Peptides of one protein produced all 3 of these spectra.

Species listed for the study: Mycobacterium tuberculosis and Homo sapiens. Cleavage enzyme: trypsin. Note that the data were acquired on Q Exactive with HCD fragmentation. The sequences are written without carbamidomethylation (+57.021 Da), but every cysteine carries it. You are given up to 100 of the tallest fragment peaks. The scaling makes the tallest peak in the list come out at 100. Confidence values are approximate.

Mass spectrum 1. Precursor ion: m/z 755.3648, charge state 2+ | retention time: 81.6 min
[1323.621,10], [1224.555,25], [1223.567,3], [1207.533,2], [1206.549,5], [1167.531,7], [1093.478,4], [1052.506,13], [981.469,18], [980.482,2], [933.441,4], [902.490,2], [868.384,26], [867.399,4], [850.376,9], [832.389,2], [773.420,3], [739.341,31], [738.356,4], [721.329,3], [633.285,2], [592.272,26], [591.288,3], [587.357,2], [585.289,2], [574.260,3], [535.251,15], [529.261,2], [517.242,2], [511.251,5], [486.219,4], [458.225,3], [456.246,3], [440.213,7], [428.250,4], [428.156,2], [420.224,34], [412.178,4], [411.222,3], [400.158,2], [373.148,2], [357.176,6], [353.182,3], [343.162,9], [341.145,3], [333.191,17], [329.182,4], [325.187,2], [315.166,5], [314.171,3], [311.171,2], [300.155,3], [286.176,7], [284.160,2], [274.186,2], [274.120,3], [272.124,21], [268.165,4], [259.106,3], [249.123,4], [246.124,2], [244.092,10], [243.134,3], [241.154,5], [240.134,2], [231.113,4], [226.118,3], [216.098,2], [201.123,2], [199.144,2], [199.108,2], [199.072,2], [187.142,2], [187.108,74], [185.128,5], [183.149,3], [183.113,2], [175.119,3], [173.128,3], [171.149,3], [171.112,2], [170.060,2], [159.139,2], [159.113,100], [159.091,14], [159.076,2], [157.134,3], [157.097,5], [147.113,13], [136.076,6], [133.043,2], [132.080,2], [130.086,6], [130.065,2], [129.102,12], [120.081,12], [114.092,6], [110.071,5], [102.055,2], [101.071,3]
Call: SVVGDALEFGN[Deamidated]SWK
Est. probability: 99%
Marked peaks:
102.055	immonium E
120.081	immonium F
129.102	y1-H2O
130.086	y1-NH3
147.113	y1
157.097	int(VG)
157.134	int(AL-CO)
159.091	immonium W
159.113	a2
171.149	int(VV-CO)
185.128	int(AL)
187.108	b2
199.144	int(VV)
243.134	int(LE)
244.092	int(GDA)
246.124	int(SW-CO)
268.165	b3-H2O
272.124	int(VGD)
274.120	int(SW)
286.176	b3
300.155	int(DAL)
314.171	int(ALE)
325.187	b4-H2O
333.191	y2
343.162	int(VGDA)
357.176	int(GDAL)
420.224	y3
440.213	b5-H2O
458.225	b5
511.251	b6-H2O
517.242	y4-H2O
529.261	b6
535.251	y4
574.260	y5-H2O
592.272	y5
721.329	y6-H2O
739.341	y6
850.376	y7-H2O
868.384	y7
981.469	y8
1052.506	y9
1167.531	y10
1206.549	y11-H2O
1207.533	y11-NH3
1224.555	y11
1323.621	y12

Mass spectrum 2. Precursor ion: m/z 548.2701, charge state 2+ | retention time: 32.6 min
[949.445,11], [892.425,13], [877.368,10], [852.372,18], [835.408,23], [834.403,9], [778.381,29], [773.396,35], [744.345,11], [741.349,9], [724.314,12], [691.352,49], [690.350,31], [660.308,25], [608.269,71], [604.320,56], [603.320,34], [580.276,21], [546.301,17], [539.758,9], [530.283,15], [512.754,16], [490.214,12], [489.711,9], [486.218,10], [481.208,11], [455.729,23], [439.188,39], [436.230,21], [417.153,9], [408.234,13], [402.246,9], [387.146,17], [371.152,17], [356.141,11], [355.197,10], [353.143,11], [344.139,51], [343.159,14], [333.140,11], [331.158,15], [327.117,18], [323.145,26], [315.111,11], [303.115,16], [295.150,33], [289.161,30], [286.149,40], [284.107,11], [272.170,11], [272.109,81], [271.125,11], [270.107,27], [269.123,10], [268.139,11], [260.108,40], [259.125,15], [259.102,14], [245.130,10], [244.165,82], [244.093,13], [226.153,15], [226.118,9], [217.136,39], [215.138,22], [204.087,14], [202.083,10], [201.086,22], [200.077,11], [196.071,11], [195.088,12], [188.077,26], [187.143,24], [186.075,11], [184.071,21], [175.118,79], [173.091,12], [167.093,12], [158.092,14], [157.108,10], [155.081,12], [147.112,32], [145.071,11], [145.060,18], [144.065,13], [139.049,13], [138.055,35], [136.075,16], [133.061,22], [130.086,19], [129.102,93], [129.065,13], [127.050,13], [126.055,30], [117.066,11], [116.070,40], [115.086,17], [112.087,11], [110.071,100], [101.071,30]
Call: AGGHLCQQPK
Est. probability: 99%
Marked peaks:
101.071	a2
110.071	immonium H
129.065	b2
129.102	y1-H2O
130.086	y1-NH3
147.112	y1
158.092	a3
226.153	y2-H2O
244.165	y2
295.150	a4
323.145	b4
355.197	y3-NH3
408.234	a5
417.153	int(CQQ)
436.230	b5
455.729	y7++
512.754	y9++
539.758	precursor-NH3++
660.308	y5
724.314	b7
773.396	y6
852.372	b8

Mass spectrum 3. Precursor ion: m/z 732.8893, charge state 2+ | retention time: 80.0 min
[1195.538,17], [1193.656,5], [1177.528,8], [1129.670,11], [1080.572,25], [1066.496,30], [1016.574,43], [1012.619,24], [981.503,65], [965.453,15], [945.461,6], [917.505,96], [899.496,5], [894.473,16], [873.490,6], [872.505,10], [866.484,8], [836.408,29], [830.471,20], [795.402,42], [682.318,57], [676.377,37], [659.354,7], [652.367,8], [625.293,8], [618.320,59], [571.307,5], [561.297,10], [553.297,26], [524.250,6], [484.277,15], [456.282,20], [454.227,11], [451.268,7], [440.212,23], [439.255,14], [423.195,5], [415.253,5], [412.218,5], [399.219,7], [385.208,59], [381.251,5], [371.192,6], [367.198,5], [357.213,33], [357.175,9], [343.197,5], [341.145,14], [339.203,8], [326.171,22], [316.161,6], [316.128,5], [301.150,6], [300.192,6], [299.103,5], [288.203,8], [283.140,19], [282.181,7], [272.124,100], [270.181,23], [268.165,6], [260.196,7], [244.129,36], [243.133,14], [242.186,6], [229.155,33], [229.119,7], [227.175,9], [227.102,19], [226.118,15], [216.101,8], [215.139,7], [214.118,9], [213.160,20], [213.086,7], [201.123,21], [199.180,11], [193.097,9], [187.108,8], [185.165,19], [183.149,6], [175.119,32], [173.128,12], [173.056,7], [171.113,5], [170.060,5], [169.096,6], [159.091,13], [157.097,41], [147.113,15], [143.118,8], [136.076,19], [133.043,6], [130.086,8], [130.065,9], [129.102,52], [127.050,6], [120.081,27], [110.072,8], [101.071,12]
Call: N[Deamidated]GVLVSVLGTTTM[Oxidation]R
Est. probability: 99%
Marked peaks:
173.056	b2
175.119	y1
244.129	a3
270.181	int(GVL)
272.124	b3
282.181	int(LVS-H2O)
300.192	int(LVS)
357.213	a4
367.198	b4-H2O
385.208	b4
456.282	a5
484.277	b5
524.250	y4
553.297	b6-H2O
561.297	y5-CH4SO
571.307	b6
618.320	y6-CH4SO
625.293	y5
652.367	b7-H2O
682.318	y6
795.402	y7
830.471	y8-CH4SO
894.473	y8
917.505	y9-CH4SO
981.503	y9
1016.574	y10-CH4SO
1080.572	y10
1193.656	y11

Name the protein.
Mucin-5B (MUC5B, Q9HC84, Homo sapiens).